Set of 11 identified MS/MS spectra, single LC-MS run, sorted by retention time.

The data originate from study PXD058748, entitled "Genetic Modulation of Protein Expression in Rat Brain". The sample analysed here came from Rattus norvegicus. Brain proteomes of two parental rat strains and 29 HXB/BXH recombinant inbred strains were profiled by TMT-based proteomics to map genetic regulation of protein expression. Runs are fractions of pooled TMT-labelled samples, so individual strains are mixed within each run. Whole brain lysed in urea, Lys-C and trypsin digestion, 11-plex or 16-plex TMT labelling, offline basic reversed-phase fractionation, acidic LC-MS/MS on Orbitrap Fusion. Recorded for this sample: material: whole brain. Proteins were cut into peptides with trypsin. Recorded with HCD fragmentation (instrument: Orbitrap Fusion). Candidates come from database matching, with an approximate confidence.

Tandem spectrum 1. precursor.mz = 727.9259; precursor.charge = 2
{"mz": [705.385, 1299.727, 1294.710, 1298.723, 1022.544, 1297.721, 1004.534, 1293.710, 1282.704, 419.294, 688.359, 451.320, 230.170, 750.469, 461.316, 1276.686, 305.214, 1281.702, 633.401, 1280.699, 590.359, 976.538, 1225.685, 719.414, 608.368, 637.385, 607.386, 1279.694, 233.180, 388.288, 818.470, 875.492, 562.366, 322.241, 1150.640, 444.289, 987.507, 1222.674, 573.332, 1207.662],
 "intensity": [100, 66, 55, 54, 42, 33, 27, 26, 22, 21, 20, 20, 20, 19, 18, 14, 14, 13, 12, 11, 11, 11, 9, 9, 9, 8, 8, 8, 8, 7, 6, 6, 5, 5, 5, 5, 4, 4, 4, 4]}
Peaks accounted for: 451.320 (y1 +K(tmtpro)), 637.385 (y3 +GE), 750.469 (y4 +L), 461.316 (b1 +(tmtpro)-R), 590.359 (b2 +E), 705.385 (b3 +D), 818.470 (b4 +L), 875.492 (b5 +G), 1004.534 (b6 +E), 573.332 (b2-17), 688.359 (b3-17), 987.507 (b6-17), 562.366 (a2), 976.538 (a6), 719.414 (precursor-17^2+), 305.214 (tag ion)
Matches:
1. (tmtpro)-REDLGEK(tmtpro) (prob. 0.99)
Molecular formula: C50[13C]14H109N13[15N]4O20
Theoretical neutral mass: 1453.8386 Da
Error: -0.9 ppm
Matched intensity: 38%
Protein: Protein transport protein Sec31A (Sec31a, Q9Z2Q1)
Organism: Rattus norvegicus

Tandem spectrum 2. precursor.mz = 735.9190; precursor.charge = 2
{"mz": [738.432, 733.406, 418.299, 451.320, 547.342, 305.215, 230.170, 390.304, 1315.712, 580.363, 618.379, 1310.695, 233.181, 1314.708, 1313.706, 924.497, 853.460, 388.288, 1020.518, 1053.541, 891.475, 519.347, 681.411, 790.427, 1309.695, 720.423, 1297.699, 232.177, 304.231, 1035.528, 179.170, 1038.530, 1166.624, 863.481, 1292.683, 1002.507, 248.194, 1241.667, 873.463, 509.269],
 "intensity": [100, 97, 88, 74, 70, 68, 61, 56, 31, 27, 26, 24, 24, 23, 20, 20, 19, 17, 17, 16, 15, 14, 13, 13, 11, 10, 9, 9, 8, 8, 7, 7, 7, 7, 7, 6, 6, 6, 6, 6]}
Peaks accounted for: 451.320 (y1 +K(tmtpro)), 580.363 (y2 +E), 681.411 (y3 +T), 738.432 (y4 +G), 853.460 (y5 +D), 924.497 (y6 +A), 1053.541 (y7 +E), 418.299 (b1 +(tmtpro)-L), 547.342 (b2 +E), 618.379 (b3 +A), 733.406 (b4 +D), 790.427 (b5 +G), 891.475 (b6 +T), 1020.518 (b7 +E), 720.423 (y4-18), 1035.528 (y7-18), 873.463 (b6-18), 1002.507 (b7-18), 390.304 (a1), 519.347 (a2), 863.481 (a6), 305.215 (tag ion)
Matches:
1. (tmtpro)-LEADGTEK(tmtpro) (prob. 0.99)
Molecular formula: C51[13C]14H109N11[15N]4O22
Theoretical neutral mass: 1469.8223 Da
Error: +0.8 ppm
Matched intensity: 73%
Protein: Exocyst complex component 2 (Exoc2, O54921)
Organism: Rattus norvegicus

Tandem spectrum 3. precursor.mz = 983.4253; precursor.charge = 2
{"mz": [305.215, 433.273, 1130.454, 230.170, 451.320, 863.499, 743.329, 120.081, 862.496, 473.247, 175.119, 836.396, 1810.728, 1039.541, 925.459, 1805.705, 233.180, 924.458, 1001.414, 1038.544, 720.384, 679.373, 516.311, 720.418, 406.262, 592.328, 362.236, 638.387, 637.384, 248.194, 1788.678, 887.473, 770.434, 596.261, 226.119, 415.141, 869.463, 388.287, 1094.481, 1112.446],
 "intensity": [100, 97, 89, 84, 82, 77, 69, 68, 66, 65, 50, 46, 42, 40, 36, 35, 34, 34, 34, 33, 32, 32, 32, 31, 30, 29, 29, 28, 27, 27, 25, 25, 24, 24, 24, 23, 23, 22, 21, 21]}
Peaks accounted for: 175.119 (y1 +R), 596.261 (y4 +FC(cam)N), 743.329 (y5 +F), 1001.414 (y7 +EE), 1130.454 (y8 +E), 406.262 (b1 +(tmtpro)-T), 592.328 (b3 +GE), 836.396 (b5 +ED), 1094.481 (b7 +EE), 1112.446 (y8-18), 120.081 (immonium F), 305.215 (tag ion)
Matches:
1. (tmtpro)-TGEEDEEEFFC(cam)NR (prob. 0.99)
Molecular formula: C76[13C]7H121N19[15N]2O32S
Theoretical neutral mass: 1964.8383 Da
Error: -1.1 ppm
Matched intensity: 34%
Protein: E3 SUMO-protein ligase RanBP2 (Ranbp2, A0A8I5YC36)
Organism: Rattus norvegicus

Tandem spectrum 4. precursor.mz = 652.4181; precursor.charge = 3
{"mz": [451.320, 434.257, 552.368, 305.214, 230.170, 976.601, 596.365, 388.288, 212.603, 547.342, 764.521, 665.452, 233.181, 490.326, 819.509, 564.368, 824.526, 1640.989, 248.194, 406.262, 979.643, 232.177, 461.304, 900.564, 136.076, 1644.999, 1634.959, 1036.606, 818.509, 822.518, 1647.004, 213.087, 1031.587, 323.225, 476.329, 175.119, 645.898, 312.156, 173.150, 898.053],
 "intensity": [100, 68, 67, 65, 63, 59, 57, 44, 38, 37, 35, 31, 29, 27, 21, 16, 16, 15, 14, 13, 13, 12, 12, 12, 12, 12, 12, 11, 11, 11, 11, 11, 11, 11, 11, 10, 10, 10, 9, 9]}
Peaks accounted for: 451.320 (y1 +K(tmtpro)), 552.368 (y2 +T), 665.452 (y3 +I), 764.521 (y4 +V), 976.601 (y6 +PD), 434.257 (b1 +(tmtpro)-E), 547.342 (b2 +L), 979.643 (b3 +K(tmtpro)), 490.326 (b3^2+), 596.365 (b5^2+ +PD), 645.898 (b6^2+ +V), 406.262 (a1), 213.087 (int. PD), 312.156 (int. PDV), 305.214 (tag ion)
Matches:
1. (tmtpro)-ELK(tmtpro)PDVITK(tmtpro) (prob. 0.99)
Molecular formula: C71[13C]21H158N14[15N]6O24
Theoretical neutral mass: 1954.2284 Da
Error: +2.1 ppm
Matched intensity: 58%
Protein: Serum response factor-binding protein 1 (Srfbp1, Q66H19)
Organism: Rattus norvegicus

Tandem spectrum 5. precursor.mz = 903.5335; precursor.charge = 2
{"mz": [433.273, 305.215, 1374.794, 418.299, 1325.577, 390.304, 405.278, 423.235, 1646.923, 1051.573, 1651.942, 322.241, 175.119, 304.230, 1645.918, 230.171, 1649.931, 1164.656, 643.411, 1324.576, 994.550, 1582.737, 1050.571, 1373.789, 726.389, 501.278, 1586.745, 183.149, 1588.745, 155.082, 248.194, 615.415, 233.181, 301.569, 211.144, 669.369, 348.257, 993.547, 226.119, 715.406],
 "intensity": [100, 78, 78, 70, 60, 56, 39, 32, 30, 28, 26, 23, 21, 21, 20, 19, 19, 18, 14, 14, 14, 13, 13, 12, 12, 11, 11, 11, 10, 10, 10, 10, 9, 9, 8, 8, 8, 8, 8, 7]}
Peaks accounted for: 175.119 (y1 +R), 501.278 (y5), 669.369 (y7 +PA), 726.389 (y8 +G), 993.547 (y11 +PGL), 1050.571 (y12 +G), 1373.789 (y15 +PLL), 433.273 (b1 +(tmtpro)-Q), 643.411 (b3 +PL), 405.278 (a1), 615.415 (a3), 226.119 (int. GPA), 305.215 (tag ion)
Matches:
1. (tmtpro)-QPLLGPGLGPAPGATR (prob. 0.99)
Molecular formula: C75[13C]7H137N21[15N]2O22
Theoretical neutral mass: 1805.0484 Da
Error: +2.2 ppm
Matched intensity: 35%
Protein: Solute carrier family 49 member 4 (Slc49a4, Q66H95)
Organism: Rattus norvegicus

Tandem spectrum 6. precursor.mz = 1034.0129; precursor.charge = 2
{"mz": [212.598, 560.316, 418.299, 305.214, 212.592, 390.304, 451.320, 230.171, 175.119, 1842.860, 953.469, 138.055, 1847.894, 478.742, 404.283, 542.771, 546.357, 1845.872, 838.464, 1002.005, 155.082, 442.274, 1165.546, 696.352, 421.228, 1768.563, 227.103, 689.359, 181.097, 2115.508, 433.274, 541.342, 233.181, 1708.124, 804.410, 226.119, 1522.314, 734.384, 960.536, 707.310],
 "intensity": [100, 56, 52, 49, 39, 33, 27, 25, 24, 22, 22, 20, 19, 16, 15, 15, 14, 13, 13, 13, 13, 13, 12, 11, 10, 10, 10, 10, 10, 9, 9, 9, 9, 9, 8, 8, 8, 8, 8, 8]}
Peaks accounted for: 175.119 (y1 +R), 560.316 (y5), 689.359 (y6 +E), 953.469 (y8 +YT), 418.299 (b1 +(tmtpro)-I), 546.357 (b2 +Q), 838.464 (b4 +YE), 1165.546 (y10-64), 390.304 (a1), 1002.005 (precursor-64^2+), 305.214 (tag ion)
Matches:
1. (tmtpro)-IQYEM(ox)EYTEGISQR (prob. 0.90)
Molecular formula: C83[13C]7H140N20[15N]2O31S
Theoretical neutral mass: 2065.9951 Da
Error: +7.8 ppm
Matched intensity: 38%

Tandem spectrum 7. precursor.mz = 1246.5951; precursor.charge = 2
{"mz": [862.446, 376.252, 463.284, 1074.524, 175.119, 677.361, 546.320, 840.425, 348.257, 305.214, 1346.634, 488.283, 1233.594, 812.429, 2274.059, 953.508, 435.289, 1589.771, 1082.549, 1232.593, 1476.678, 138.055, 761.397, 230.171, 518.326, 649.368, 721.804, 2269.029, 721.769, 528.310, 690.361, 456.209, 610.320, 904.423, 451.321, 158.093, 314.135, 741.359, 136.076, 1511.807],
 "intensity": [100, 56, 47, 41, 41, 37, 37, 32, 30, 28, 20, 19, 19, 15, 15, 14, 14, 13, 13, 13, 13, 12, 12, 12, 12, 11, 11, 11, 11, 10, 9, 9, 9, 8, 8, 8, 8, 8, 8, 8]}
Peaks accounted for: 175.119 (y1 +R), 488.283 (y4 +ALE), 690.361 (y6 +AM), 761.397 (y7 +A), 862.446 (y8 +T), 1074.524 (y10 +PD), 1232.593 (y12 +GT), 1346.634 (y13 +N), 376.252 (b1 +(tmtpro)-A), 463.284 (b2 +S), 610.320 (b3 +M(ox)), 741.359 (b4 +M), 904.423 (b5 +Y), 158.093 (y1-17), 546.320 (b3-64), 677.361 (b4-64), 840.425 (b5-64), 953.508 (b6-64), 1082.549 (b7-64), 348.257 (a1), 435.289 (a2), 314.135 (int. TPD), 456.209 (int. PDTAA), 136.076 (immonium Y), 305.214 (tag ion), 1233.594 (y12 isotope)
Matches:
1. (tmtpro)-ASM(ox)MYLENGTPDTAAMALER (prob. 0.85)
2. (tmtpro)-ASMM(ox)YLENGTPDTAAMALER (prob. 0.10)
Positional isomers that this scan does not fully resolve.
Molecular formula: C98[13C]7H171N25[15N]2O36S3
Theoretical neutral mass: 2491.1718 Da
Error: +1.6 ppm
Matched intensity: 80%

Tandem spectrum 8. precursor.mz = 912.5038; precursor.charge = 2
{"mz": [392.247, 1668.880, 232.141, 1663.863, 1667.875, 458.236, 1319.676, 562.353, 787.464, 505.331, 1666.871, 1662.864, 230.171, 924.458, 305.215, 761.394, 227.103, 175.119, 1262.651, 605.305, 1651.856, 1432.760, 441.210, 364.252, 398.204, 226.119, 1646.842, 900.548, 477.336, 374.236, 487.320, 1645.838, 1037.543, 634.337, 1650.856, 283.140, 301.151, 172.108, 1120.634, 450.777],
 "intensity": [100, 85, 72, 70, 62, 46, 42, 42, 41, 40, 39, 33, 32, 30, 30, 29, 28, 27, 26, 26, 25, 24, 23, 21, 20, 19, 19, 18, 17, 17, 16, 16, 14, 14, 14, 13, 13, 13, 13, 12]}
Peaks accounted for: 175.119 (y1 +R), 232.141 (y2 +G), 458.236 (y4 +PE), 605.305 (y5 +F), 761.394 (y7 +GV), 924.458 (y8 +Y), 1037.543 (y9 +L), 1262.651 (y11 +PQ), 1319.676 (y12 +G), 1432.760 (y13 +L), 392.247 (b1 +(tmtpro)-S), 505.331 (b2 +L), 562.353 (b3 +G), 787.464 (b5 +PQ), 900.548 (b6 +L), 1120.634 (b8 +YG), 441.210 (y4-17), 487.320 (b2-18), 364.252 (a1), 477.336 (a2), 226.119 (int. PQ), 227.103 (int. PE), 283.140 (int. GPQ), 305.215 (tag ion)
Matches:
1. (tmtpro)-SLGPQLYGVFPEGR (prob. 0.99)
Molecular formula: C78[13C]7H131N19[15N]2O23
Theoretical neutral mass: 1822.9902 Da
Error: +1.5 ppm
Matched intensity: 61%
Protein: Choline/ethanolamine kinase (Chkb, O54783)
Organism: Rattus norvegicus

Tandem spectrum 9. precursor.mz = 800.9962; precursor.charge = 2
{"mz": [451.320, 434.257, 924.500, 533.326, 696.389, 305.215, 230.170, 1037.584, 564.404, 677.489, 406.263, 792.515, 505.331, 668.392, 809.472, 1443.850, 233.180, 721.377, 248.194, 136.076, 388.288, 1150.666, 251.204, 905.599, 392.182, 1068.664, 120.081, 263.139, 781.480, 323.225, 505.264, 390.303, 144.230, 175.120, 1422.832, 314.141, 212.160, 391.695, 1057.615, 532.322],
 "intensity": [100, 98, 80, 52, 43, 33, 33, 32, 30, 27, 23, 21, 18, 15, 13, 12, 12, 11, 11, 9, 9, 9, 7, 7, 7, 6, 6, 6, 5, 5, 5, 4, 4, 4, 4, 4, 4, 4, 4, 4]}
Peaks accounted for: 451.320 (y1 +K(tmtpro)), 564.404 (y2 +L), 677.489 (y3 +L), 792.515 (y4 +D), 905.599 (y5 +L), 1068.664 (y6 +Y), 434.257 (b1 +(tmtpro)-E), 533.326 (b2 +V), 696.389 (b3 +Y), 809.472 (b4 +L), 924.500 (b5 +D), 1037.584 (b6 +L), 1150.666 (b7 +L), 406.263 (a1), 505.331 (a2), 668.392 (a3), 781.480 (a4), 263.139 (int. VY), 392.182 (int. YLD), 505.264 (int. YLDL), 136.076 (immonium Y), 305.215 (tag ion)
Matches:
1. (tmtpro)-EVYLDLLK(tmtpro) (prob. 0.99)
Molecular formula: C63[13C]14H127N11[15N]4O20
Theoretical neutral mass: 1599.9733 Da
Error: +2.8 ppm
Matched intensity: 82%

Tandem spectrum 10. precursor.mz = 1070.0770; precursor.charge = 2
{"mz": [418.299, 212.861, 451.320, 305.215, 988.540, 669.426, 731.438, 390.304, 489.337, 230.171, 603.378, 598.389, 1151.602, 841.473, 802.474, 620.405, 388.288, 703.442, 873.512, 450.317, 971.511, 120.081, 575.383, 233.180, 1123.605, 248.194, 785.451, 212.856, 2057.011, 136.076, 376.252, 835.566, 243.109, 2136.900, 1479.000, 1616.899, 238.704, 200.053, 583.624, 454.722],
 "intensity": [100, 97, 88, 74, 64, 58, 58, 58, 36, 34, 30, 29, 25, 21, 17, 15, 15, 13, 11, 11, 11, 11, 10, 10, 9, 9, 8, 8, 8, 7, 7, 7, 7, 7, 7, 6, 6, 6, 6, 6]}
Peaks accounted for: 451.320 (y1 +K(tmtpro)), 598.389 (y2 +F), 669.426 (y3 +A), 841.473 (y5 +GD), 418.299 (b1 +(tmtpro)-L), 489.337 (b2 +A), 603.378 (b3 +N), 731.438 (b4 +Q), 802.474 (b5 +A), 873.512 (b6 +A), 988.540 (b7 +D), 1151.602 (b8 +Y), 785.451 (b5-17), 971.511 (b7-17), 390.304 (a1), 575.383 (a3), 703.442 (a4), 1123.605 (a8), 243.109 (int. NQ), 120.081 (immonium F), 136.076 (immonium Y), 305.215 (tag ion)
Matches:
1. (tmtpro)-LANQAADYFGDAFK(tmtpro) (prob. 0.99)
Molecular formula: C86[13C]14H149N19[15N]4O28
Theoretical neutral mass: 2138.1293 Da
Error: +4.7 ppm
Matched intensity: 74%
Protein: Programmed cell death 6-interacting protein (Pdcd6ip, Q9QZA2)
Organism: Rattus norvegicus

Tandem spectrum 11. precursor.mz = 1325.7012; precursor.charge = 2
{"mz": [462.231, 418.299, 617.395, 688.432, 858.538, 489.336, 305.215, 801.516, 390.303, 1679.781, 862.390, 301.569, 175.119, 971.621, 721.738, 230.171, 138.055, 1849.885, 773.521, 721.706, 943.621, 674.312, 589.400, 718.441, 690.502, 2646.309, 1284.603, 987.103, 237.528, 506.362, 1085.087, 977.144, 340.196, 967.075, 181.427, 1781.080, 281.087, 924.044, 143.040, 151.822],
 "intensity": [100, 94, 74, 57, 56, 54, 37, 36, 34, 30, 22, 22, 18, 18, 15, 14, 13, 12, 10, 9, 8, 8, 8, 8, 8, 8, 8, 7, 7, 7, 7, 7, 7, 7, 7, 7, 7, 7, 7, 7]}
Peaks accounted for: 175.119 (y1 +R), 462.231 (y4 +GTE), 674.312 (y6 +PD), 862.390 (y8 +TS), 1679.781 (y15), 1849.885 (y17 +GL), 418.299 (b1 +(tmtpro)-L), 489.336 (b2 +A), 617.395 (b3 +Q), 688.432 (b4 +A), 801.516 (b5 +L), 858.538 (b6 +G), 971.621 (b7 +L), 390.303 (a1), 589.400 (a3), 773.521 (a5), 943.621 (a7), 305.215 (tag ion)
Matches:
1. (tmtpro)-LAQALGLPYSEVIETSPDGTER (prob. 0.99)
Molecular formula: C110[13C]7H189N27[15N]2O40
Theoretical neutral mass: 2649.3822 Da
Error: +2.1 ppm
Matched intensity: 78%